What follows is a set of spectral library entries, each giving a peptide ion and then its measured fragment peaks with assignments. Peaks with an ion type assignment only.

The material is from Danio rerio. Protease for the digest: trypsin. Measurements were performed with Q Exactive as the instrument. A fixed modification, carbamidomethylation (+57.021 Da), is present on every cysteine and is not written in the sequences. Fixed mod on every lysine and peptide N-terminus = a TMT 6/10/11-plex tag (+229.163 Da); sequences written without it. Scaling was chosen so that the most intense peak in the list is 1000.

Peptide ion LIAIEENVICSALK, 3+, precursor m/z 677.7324
527.377 (1000) "b3"
640.461 (832) "b4"
489.359 (688) "y2"
376.276 (666) "y1"
769.502 (649) "b5"
898.543 (617) "b6"
230.171 (592) "tag ion"
1012.589 (547) "b7"
647.432 (415) "y4"
456.339 (379) "b2"
560.396 (355) "y3"
807.460 (193) "y5"
102.056 (185) "imm. E"
343.254 (152) "b1"
315.258 (114) "a1"
Probability: 0.99